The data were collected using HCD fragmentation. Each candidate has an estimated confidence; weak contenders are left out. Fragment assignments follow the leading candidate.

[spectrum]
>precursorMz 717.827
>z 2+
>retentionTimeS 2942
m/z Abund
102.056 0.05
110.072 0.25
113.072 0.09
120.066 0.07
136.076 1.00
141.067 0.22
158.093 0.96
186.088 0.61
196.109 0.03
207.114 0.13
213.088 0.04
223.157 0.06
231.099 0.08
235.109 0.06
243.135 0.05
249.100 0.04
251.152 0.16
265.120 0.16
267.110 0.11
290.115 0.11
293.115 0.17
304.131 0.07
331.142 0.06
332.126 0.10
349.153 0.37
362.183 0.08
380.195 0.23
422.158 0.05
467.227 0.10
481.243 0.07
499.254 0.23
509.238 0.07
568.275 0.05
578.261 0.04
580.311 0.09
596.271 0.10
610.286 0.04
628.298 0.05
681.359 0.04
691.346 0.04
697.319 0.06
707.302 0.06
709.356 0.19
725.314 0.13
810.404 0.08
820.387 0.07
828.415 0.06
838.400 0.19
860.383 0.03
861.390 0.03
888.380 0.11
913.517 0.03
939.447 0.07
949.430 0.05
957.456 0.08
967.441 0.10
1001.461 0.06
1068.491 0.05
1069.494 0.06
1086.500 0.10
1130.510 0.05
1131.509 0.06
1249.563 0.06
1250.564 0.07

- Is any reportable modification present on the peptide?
  No modification to report.

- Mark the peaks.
  120.066 is y1 | 499.254 is y4 | 628.298 is y5 | 828.415 is y7 | 957.456 is y8 | 1086.500 is y9 | 1249.563 is y10 | 186.088 is b2 | 349.153 is b3 | 102.056 is y1-H2O | 231.099 is y2-H2O | 481.243 is y4-H2O | 610.286 is y5-H2O | 810.404 is y7-H2O | 939.447 is y8-H2O | 1068.491 is y9-H2O | 331.142 is b3-H2O | 332.126 is b3-NH3 | 158.093 is a2 | 207.114 is AY-CO internal | 223.157 is HL-CO internal | 235.109 is AY internal | 243.135 is LE internal | 249.100 is EH-H2O internal | 251.152 is HL internal | 265.120 is YE-CO internal | 267.110 is EH internal | 293.115 is YE internal | 362.183 is LEH-H2O internal | 380.195 is LEH internal | 422.158 is YEE internal | 467.227 is SLEH internal | 509.238 is EHLE internal | 110.072 is immonium H | 136.076 is immonium Y | 1069.494 is y9-H2O isotope | 1250.564 is y10 isotope

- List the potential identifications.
    NAYEESLEHLET, 99%

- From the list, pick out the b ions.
  b2 and b3.

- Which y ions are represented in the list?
  y1, y4, y5, y7, y8, y9 and y10.

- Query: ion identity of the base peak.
  The peak at m/z 136.076 is immonium Y: the immonium ion of tyrosine.

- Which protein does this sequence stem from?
  Myosin-6 (MYH6, P13533), residues 1488 to 1499 (shared; other genes: 1).